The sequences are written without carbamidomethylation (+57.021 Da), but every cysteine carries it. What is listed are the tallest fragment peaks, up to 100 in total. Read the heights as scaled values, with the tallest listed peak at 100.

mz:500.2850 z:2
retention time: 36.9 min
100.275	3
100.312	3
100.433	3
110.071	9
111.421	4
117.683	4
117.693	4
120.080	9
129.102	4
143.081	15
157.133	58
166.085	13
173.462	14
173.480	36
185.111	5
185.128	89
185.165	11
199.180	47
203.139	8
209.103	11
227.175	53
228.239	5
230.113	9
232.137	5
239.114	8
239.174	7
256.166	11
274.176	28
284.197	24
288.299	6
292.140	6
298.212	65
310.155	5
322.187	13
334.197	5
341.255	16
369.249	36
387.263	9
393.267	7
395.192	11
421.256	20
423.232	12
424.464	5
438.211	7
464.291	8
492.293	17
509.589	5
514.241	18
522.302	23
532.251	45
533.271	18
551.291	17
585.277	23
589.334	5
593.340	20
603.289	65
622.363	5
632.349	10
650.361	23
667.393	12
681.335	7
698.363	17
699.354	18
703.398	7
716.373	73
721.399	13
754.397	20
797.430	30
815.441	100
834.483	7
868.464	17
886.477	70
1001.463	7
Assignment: IAVIAHTQF 99%
Modifications: none | Calculated monoisotopic mass: 998.5549 Da | Precursor error: +0.5 ppm | Matched intensity: 53% | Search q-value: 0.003 | Source protein: 60S ribosomal protein L22 (rpl22, B6JV20) | Position in protein: 61-69 | Species: Schizosaccharomyces japonicus | Neutral mass: 998.555 Da | Specificity: one end was not made by the enzyme
Marked peaks:
H immonium: 110.071
F immonium: 120.080
a2: 157.133
y1: 166.085
b2: 185.128
internal AH: 209.103
internal TQ: 230.113
internal HT: 239.114
b3: 284.197
internal IAH: 322.187
y3: 395.192
internal VIAH: 421.256
internal IAHT: 423.232
internal AHTQ: 438.211
y4-H2O: 514.241
y4: 532.251
y5-H2O: 585.277
y5: 603.289
y6-H2O: 698.363
y6: 716.373
y7-H2O: 797.430
y7: 815.441
b8: 834.483
y8-H2O: 868.464
y8: 886.477

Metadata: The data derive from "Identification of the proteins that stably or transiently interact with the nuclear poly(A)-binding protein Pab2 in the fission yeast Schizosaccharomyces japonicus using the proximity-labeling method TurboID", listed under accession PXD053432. The sample is from Schizosaccharomyces japonicus. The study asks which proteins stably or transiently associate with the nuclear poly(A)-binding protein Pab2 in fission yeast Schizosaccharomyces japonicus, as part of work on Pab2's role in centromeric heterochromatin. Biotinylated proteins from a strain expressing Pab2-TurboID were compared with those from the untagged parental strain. Cleavage enzyme: trypsin. Recorded with HCD fragmentation (instrument: Orbitrap Fusion).